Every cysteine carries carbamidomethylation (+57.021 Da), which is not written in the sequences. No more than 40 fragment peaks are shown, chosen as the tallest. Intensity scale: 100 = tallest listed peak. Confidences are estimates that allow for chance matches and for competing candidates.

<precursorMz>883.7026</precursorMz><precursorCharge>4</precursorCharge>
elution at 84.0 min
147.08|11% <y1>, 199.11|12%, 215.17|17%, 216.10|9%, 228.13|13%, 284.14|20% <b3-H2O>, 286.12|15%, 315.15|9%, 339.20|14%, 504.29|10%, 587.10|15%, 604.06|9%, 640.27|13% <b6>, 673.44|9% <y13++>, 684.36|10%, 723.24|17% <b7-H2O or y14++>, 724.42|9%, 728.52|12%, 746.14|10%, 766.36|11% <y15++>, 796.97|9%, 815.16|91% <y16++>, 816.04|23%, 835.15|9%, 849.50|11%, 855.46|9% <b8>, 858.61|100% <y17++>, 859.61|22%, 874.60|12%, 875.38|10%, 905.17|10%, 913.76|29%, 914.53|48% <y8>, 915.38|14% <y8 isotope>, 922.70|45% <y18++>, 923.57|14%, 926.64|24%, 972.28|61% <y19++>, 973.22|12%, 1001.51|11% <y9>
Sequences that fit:
  LSTPLQTNCTASESVVQSPSVATTASPATKEQIK - 90%
PTMs: only the fixed ones | Elemental formula: C148H251N41O56S | Calculated mass: 3530.7774 Da | Share of listed intensity explained: 57% | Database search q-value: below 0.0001 | From protein: Aminoacyl tRNA synthase complex-interacting multifunctional protein 1 (Aimp1, P31230) | Protein's organism: Mus musculus | Order not fixed by the main ion series: L1-Q6, T7-N8, C9-V15, S20-V21, A22-A25, P27-I33

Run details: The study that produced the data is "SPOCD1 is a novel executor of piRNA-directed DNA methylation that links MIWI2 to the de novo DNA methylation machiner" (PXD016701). Biological source: Mus musculus. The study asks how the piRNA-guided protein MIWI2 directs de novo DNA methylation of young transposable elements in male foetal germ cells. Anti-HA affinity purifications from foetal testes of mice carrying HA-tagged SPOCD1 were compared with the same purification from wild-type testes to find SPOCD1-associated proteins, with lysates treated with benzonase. Conditions of this sample: material: foetal testis; time: embryonic day 16.5; genotype: Spocd1 HA-tagged (Spocd1HA/+); treatment: benzonase; extract: anti-HA immunoprecipitation. For digestion, trypsin was used. The measurements used Orbitrap Fusion Lumos as the mass spectrometer and HCD for fragmentation. The fragment scans are low resolution (about ±0.5 m/z).